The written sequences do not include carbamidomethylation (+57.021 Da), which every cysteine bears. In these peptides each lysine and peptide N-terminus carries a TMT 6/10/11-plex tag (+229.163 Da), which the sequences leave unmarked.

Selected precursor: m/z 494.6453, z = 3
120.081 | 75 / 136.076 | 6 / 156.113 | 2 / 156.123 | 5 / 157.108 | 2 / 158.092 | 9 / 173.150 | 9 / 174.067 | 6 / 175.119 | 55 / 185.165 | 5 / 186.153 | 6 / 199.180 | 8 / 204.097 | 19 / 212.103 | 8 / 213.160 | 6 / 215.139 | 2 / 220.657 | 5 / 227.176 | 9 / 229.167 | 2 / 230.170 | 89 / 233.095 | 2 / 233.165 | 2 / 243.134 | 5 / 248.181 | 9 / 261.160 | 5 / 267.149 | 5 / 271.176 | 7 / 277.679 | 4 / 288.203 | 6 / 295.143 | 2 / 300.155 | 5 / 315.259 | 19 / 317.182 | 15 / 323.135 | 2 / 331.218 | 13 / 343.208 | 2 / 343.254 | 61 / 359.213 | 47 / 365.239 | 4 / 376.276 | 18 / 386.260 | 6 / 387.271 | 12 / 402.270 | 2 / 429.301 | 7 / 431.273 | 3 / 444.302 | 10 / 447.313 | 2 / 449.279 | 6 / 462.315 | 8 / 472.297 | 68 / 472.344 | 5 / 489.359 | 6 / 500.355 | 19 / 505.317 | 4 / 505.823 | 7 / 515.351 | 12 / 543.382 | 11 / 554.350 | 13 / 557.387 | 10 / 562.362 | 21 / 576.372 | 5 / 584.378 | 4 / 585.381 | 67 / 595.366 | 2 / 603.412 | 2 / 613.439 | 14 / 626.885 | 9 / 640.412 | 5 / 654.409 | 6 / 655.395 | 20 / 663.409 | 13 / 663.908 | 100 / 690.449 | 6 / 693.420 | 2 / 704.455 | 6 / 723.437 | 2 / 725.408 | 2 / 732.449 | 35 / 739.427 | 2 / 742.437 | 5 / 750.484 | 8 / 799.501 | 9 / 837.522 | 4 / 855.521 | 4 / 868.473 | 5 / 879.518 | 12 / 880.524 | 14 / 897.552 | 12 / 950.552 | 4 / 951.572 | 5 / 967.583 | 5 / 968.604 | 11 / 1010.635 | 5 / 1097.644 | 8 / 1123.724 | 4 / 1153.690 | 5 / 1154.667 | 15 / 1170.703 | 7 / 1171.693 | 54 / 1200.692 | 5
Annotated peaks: y1 = 175.119, y2 = 288.203, y7 = 897.552, y7^2 = 449.279, y8 = 1010.635, y8^2 = 505.823, y9 = 1123.724, y9^2 = 562.362, b1 = 359.213, b2 = 472.297, b3 = 585.381, b9^2 = 654.409, y1-18 = 157.108, y1-17 = 158.092, y2-17 = 271.176, y7-17 = 880.524, a1 = 331.218, a2 = 444.302, a3 = 557.387, cleaved tag = 230.170
First choice: ELIRGPIWLR [moderate, 80%]
Observed mass: 1480.914 Da

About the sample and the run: The sample was prepared from Homo sapiens. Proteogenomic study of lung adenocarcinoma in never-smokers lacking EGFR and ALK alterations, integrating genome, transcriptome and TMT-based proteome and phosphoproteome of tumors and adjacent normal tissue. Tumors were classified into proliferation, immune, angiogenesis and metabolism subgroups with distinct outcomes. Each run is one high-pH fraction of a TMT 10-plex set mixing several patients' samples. Protein digestion was performed with trypsin. Acquisition details: instrument Q Exactive, fragmentation HCD.